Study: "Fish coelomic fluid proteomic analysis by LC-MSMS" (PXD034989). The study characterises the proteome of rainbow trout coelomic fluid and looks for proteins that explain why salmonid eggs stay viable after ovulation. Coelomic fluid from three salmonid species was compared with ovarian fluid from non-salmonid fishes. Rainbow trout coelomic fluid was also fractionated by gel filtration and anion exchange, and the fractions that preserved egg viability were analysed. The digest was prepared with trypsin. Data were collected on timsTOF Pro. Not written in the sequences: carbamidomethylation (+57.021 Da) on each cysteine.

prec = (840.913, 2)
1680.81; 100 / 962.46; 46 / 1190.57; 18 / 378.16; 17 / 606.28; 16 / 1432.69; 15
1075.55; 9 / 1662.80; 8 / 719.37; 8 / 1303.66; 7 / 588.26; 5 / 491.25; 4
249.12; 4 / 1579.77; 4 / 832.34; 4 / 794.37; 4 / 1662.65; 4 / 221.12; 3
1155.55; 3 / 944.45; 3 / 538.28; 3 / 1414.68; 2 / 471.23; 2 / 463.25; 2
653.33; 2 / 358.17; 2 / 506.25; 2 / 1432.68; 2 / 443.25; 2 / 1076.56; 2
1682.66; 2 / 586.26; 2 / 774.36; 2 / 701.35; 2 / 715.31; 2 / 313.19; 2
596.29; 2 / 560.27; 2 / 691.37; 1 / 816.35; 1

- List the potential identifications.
  TFEIDLPACKEETK (prob. 0.99)

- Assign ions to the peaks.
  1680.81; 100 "p" / 962.46; 46 "y8" / 1190.57; 18 "y10" / 378.16; 17 "b3" / 606.28; 16 "b5" / 1432.69; 15 "y12"
1075.55; 9 "y9" / 1662.80; 8 "none" / 719.37; 8 "b6" / 1303.66; 7 "y11" / 588.26; 5 "b5-H2O" / 491.25; 4 "b4"
249.12; 4 "b2" / 1579.77; 4 "y13" / 832.34; 4 "none" / 794.37; 4 "y6" / 1662.65; 4 "none" / 221.12; 3 "a2"
1155.55; 3 "none" / 944.45; 3 "y8-H2O" / 538.28; 3 "y9^2" / 1414.68; 2 "y12-H2O" / 471.23; 2 "none" / 463.25; 2 "a4"
653.33; 2 "none" / 358.17; 2 "none" / 506.25; 2 "y4" / 1432.68; 2 "none" / 443.25; 2 "none" / 1076.56; 2 "none"
1682.66; 2 "none" / 586.26; 2 "none" / 774.36; 2 "none" / 701.35; 2 "b6-H2O" / 715.31; 2 "internal-PACKEE" / 313.19; 2 "none"
596.29; 2 "none" / 560.27; 2 "none" / 691.37; 1 "a6" / 816.35; 1 "none"

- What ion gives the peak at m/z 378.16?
  For m/z 378.16, the assignment is b3: the first 3 residues (TFE), charge 1+.

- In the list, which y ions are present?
  y4, y6, y8, y9, y10, y11, y12 and y13.